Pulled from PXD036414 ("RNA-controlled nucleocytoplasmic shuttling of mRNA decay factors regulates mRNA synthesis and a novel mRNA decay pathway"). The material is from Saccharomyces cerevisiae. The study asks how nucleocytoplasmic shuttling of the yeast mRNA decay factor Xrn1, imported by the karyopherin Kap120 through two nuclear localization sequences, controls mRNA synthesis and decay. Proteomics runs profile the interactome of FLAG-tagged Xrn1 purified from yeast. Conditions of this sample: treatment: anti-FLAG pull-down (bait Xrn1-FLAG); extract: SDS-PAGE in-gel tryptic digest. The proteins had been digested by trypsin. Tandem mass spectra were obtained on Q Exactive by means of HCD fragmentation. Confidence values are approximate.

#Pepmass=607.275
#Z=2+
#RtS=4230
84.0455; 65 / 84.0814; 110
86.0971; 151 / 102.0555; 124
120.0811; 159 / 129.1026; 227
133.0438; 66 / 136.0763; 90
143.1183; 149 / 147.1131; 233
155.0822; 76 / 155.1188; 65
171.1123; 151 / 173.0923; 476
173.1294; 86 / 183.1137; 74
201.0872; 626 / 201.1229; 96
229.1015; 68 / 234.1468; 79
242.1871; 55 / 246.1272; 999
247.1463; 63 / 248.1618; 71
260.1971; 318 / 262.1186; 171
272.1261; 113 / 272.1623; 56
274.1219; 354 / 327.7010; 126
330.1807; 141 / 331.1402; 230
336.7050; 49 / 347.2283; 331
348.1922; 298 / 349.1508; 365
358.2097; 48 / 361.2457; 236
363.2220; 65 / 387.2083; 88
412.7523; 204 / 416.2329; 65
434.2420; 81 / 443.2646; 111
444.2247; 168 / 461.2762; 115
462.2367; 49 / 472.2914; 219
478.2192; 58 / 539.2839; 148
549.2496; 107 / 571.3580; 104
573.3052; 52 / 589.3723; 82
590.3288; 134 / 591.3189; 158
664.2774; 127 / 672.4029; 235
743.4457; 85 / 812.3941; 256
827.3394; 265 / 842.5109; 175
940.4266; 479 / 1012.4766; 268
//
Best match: C(+57.02)ILYDADESK (99%)
Monoisotopic mass: 1212.5333 Da
From protein: DNA-directed RNA polymerase III subunit RPC2 (RET1, P22276)
Precursor neutral mass: 1212.535 Da
Assigned peaks: 84.05 is immonium E-H2O, 84.08 is immonium K-NH3, 86.10 is immonium L/I, 102.06 is immonium E, 129.10 is y1-H2O+, 133.04 is a1+, 136.08 is immonium Y, 147.11 is y1+, 234.15 is y2+, 246.13 is a2+, 274.12 is b2+, 387.21 is b3+, 478.22 is y4+, 549.25 is y5+, 664.28 is y6+, 827.34 is y7+, 940.43 is y8+